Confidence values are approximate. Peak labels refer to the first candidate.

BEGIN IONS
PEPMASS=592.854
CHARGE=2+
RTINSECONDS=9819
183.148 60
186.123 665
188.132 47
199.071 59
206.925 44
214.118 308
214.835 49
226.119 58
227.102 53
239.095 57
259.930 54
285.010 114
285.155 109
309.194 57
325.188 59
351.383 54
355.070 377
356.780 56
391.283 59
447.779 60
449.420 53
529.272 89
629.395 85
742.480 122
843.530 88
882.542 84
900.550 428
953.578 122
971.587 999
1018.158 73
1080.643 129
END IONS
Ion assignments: 629.395: y5; 742.480: y6; 843.530: y7; 900.550: y8; 971.587: y9; 214.118: b2; 285.155: b3; 882.542: y8-H2O; 953.578: y9-H2O; 186.123: a2
Peptide matches:
#1 NVAGTLLEVLR (confidence 0.99)
Elemental formula: C52H93N15O16 | Calculated monoisotopic mass: 1183.6925 Da | Bond coverage: 5 of 10 | Source protein: Acyltransferase, HtrB/MsbB family (CT0211, Q8KFV9) | Protein's organism: Chlorobaculum tepidum | Precursor neutral mass: 1183.693 Da | Residues whose order the peaks leave open: N1-V2, L7-R11

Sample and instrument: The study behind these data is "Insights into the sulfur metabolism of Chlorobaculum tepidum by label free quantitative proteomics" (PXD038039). The biological source of the sample is Chlorobaculum tepidum TLS. The sample: material: whole cell lysate; time: 40 hours post incubation. The protease here was trypsin. The data were collected using HCD fragmentation.